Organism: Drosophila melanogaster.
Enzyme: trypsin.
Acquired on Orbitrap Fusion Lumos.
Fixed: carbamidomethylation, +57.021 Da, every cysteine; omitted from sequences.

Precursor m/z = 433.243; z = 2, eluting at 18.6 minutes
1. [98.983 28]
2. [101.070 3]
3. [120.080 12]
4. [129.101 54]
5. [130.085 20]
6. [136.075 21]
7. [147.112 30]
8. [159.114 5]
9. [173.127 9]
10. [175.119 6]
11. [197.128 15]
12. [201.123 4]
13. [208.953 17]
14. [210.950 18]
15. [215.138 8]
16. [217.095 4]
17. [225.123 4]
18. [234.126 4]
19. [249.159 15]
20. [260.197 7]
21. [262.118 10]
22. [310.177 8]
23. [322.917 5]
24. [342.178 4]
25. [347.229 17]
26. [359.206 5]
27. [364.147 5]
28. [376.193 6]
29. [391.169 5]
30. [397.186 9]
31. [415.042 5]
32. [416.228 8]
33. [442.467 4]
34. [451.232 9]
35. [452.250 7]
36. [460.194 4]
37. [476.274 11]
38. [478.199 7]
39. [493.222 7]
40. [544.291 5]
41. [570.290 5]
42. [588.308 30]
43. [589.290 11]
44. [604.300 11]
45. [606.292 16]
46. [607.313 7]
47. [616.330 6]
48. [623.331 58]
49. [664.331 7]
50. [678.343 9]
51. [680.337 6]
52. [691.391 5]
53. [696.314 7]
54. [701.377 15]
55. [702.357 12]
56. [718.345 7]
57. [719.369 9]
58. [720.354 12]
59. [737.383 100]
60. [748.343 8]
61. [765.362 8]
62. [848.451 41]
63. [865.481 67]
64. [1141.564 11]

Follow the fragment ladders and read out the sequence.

With m/z 433.243 and charge 2+, the precursor has a neutral mass of 864.471 Da.

y series, read from the C-terminus, starting from water plus a proton (19.018):
y1 147.112: +128.094 = K
y2 260.197: +113.085 = L/I
y3 347.229: +87.032 = S
y4 476.274: +129.045 = E
y5 623.331: +147.057 = F
y6 737.383: +114.052 = N
What remains between the final y ion and the whole peptide (MH+)? 128.10 = K

The b-ion series, read from the N-terminus, with a start of 1.007 (one proton):
b? 606.292: +605.285 = a gap, not read here
b? 719.369: +113.077 = L/I
The gap from the last b ion to the whole peptide (MH+, less water) is 128.10, which corresponds to K

The assignment is KNFESLK, and calculation gives its mass as 864.471 Da. These steps cannot tell L from I.

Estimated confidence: 99%
Peak assignments: 120.080 (immonium F), 129.101 (y1-18), 130.085 (y1-17), 147.112 (y1), 260.197 (y2), 347.229 (y3), 364.147 (FES internal), 476.274 (y4), 606.292 (b5), 623.331 (y5), 702.357 (b6-17), 719.369 (b6), 720.354 (y6-17), 737.383 (y6), 865.481 (parent)